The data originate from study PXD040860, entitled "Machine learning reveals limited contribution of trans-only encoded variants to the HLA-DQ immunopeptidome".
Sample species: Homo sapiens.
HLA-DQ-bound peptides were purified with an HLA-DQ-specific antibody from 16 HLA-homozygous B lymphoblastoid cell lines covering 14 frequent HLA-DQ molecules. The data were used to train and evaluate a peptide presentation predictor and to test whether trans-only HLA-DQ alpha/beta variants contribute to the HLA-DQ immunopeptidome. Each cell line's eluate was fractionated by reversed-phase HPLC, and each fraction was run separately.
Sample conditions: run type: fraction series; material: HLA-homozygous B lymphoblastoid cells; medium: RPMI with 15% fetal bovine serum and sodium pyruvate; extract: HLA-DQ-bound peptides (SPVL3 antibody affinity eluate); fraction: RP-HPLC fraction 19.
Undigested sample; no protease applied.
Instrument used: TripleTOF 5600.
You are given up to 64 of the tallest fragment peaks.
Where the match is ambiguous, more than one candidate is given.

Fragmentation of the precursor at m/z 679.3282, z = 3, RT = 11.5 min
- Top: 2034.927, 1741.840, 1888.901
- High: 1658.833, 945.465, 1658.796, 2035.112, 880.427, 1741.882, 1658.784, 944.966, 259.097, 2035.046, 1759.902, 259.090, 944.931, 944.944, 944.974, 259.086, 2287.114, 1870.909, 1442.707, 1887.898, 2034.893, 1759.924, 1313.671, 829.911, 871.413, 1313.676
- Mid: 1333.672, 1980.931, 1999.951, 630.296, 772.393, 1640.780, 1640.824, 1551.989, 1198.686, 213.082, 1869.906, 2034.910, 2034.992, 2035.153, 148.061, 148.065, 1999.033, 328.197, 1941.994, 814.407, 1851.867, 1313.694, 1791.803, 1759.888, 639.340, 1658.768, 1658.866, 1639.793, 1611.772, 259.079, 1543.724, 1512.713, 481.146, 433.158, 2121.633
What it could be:
  KKSLLSHEFQDETDTEE (fairly high)
Modified residues: none
Molecular formula: C86H134N22O35
Error: +12.1 ppm
Explained intensity: 29%
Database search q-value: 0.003
Protein: Carboxypeptidase D (CPD, O75976)
Protein positions: 1356-1372
Taxon: Homo sapiens
Precursor neutral mass: 2034.963 Da
Residues whose order the peaks leave open: K1-D11
Ion assignments: 148.061 = y1, 259.090 = y2-H2O, 772.393 = b13++, 829.911 = b14++, 871.413 = b15-H2O++, 880.427 = b15++, 944.944 = b16++, 1313.676 = b11, 1442.707 = b12, 1640.780 = b14-H2O, 1658.796 = b14, 1741.840 = b15-H2O, 1870.909 = b16-H2O, 1888.901 = b16